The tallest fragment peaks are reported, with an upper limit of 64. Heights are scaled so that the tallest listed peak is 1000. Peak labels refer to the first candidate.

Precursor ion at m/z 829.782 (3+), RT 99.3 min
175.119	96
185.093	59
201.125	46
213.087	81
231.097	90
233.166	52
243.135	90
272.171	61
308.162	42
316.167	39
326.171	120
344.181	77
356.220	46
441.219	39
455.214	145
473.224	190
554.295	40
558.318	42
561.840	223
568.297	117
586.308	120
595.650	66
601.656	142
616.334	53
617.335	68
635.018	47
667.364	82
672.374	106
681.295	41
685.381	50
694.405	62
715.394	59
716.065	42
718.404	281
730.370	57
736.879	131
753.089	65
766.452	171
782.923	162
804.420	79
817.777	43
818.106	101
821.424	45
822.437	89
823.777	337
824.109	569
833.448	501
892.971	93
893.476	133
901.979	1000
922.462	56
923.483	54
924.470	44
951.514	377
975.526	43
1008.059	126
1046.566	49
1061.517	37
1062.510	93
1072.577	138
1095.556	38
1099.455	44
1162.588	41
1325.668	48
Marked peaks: {"y1 +R": 175.12, "y2 +P": 272.17, "y6^2+": 356.22, "y10^2+": 561.84, "y13^2+ +PTD": 718.40, "y14^2+ +E": 782.92, "y15^2+ +T": 833.45, "y16^2+ +H": 901.98, "y17^2+ +V": 951.51, "y18^2+ +L": 1008.06, "y19^2+ +E": 1072.58, "b2 +ET": 231.10, "b3 +I": 344.18, "b4 +E": 473.22, "b5 +L": 586.31, "b6 +V": 685.38, "b7 +H": 822.44, "b8 +T": 923.48, "y6-NH3": 694.41, "y16-H2O^2+": 892.97, "b2-H2O": 213.09, "b3-H2O": 326.17, "b4-H2O": 455.21, "b5-H2O": 568.30, "b6-H2O": 667.36, "b7-H2O": 804.42, "p-H2O^3+": 823.78, "p-NH3^3+": 824.11, "int. PS": 185.09, "int. IE": 243.14, "y16-H2O^2+ isotope": 893.48}
Sequences that fit:
1. ETIELVHTEPTDVAQLPSRVPR - 99%
Molecular formula: C108H179N31O36; Intensity explained: 74%; Bond coverage: 12 of 21; Source protein: Twinfilin-2 (TWF2, Q6IBS0); Organism: Homo sapiens; Residues the ladder does not order: E1-T2, P10-D12, V13-L16, P17-V20

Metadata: Species in the dataset: Homo sapiens and Mus musculus. The proteins had been digested by trypsin. Spectra from Q Exactive.